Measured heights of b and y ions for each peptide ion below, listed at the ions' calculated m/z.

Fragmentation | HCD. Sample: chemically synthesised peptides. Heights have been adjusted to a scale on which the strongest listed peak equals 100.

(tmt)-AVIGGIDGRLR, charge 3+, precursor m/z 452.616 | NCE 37
> mz=175.119 int=16 "y1"
> mz=251.166 int=100 "y4^2+"
> mz=288.203 int=9 "y2"
> mz=301.207 int=25 "b1"
> mz=308.680 int=3 "y5^2+"
> mz=365.222 int=1 "y6^2+"
> mz=393.733 int=2 "y7^2+"
> mz=400.276 int=52 "b2"
> mz=422.243 int=5 "y8^2+"
> mz=478.785 int=9 "y9^2+"
> mz=501.326 int=8 "y4"
> mz=513.360 int=11 "b3"
> mz=528.320 int=7 "y10^2+"
> mz=534.822 int=5 "b9^2+"
> mz=570.381 int=12 "b4"
> mz=591.364 int=2 "b10^2+"
> mz=616.353 int=3 "y5"
> mz=627.403 int=26 "b5"
> mz=740.487 int=2 "b6"
> mz=843.480 int=3 "y8"
> mz=855.514 int=8 "b7"

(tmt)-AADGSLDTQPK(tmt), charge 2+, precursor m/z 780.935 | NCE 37
> mz=301.207 int=21 "b1"
> mz=372.244 int=13 "b2"
> mz=376.276 int=10 "y1"
> mz=473.328 int=100 "y2"
> mz=487.271 int=54 "b3"
> mz=544.293 int=6 "b4"
> mz=601.387 int=6 "y3"
> mz=631.325 int=13 "b5"
> mz=702.435 int=29 "y4"
> mz=744.409 int=7 "b6"
> mz=817.462 int=7 "y5"
> mz=859.436 int=43 "b7"
> mz=930.546 int=4 "y6"
> mz=960.484 int=11 "b8"
> mz=1017.578 int=3 "y7"
> mz=1074.599 int=16 "y8"
> mz=1088.542 int=24 "b9"
> mz=1189.626 int=4 "y9"
> mz=1260.663 int=6 "y10"

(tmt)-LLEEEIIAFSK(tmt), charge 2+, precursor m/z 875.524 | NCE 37
> mz=343.254 int=100 "b1"
> mz=376.276 int=43 "y1"
> mz=456.338 int=52 "b2"
> mz=463.308 int=62 "y2"
> mz=585.381 int=52 "b3"
> mz=610.376 int=57 "y3"
> mz=681.413 int=77 "y4"
> mz=714.424 int=38 "b4"
> mz=794.497 int=49 "y5"
> mz=843.466 int=96 "b5"
> mz=907.581 int=21 "y6"
> mz=956.550 int=67 "b6"
> mz=1036.624 int=15 "y7"
> mz=1069.634 int=39 "b7"
> mz=1140.671 int=31 "b8"
> mz=1165.667 int=15 "y8"
> mz=1287.740 int=8 "b9"
> mz=1294.709 int=15 "y9"
> mz=1374.772 int=4 "b10"
> mz=1407.793 int=17 "y10"

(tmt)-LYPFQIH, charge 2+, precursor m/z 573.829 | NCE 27
> mz=156.077 int=100 "y1"
> mz=269.161 int=26 "y2"
> mz=343.254 int=6 "b1"
> mz=397.219 int=2 "y3"
> mz=506.318 int=26 "b2"
> mz=603.370 int=2 "b3"
> mz=641.341 int=4 "y5"
> mz=750.439 int=17 "b4"
> mz=804.404 int=1 "y6"
> mz=878.497 int=49 "b5"
> mz=991.581 int=45 "b6"

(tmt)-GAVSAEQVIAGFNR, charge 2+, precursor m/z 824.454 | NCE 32
> mz=175.119 int=49 "y1"
> mz=287.192 int=34 "b1"
> mz=289.162 int=7 "y2"
> mz=358.229 int=81 "b2"
> mz=436.230 int=5 "y3"
> mz=457.297 int=87 "b3"
> mz=493.252 int=24 "y4"
> mz=544.329 int=45 "b4"
> mz=564.289 int=40 "y5"
> mz=615.366 int=39 "b5"
> mz=677.373 int=30 "y6"
> mz=744.409 int=63 "b6"
> mz=776.441 int=22 "y7"
> mz=872.468 int=81 "b7"
> mz=904.500 int=56 "y8"
> mz=971.536 int=88 "b8"
> mz=1033.542 int=32 "y9"
> mz=1084.620 int=65 "b9"
> mz=1104.580 int=33 "y10"
> mz=1155.657 int=38 "b10"
> mz=1191.612 int=100 "y11"
> mz=1212.679 int=15 "b11"
> mz=1290.680 int=44 "y12"
> mz=1359.747 int=10 "b12"
> mz=1361.717 int=23 "y13"
> mz=1473.790 int=26 "b13"

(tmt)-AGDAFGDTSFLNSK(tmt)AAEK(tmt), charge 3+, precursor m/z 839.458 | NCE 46
> mz=120.081 int=41 "imm(F)"
> mz=301.207 int=23 "b1"
> mz=358.229 int=11 "b2"
> mz=376.276 int=31 "y1"
> mz=473.256 int=100 "b3"
> mz=502.829 int=2 "y5^2+"
> mz=505.318 int=12 "y2"
> mz=544.293 int=37 "b4"
> mz=546.345 int=3 "y6^2+"
> mz=576.355 int=14 "y3"
> mz=647.393 int=17 "y4"
> mz=691.361 int=13 "b5"
> mz=748.383 int=7 "b6"
> mz=863.410 int=25 "b7"
> mz=964.457 int=5 "b8"
> mz=1051.489 int=5 "b9"
> mz=1091.682 int=2 "y6"
> mz=1198.558 int=3 "b10"
> mz=1311.642 int=2 "b11"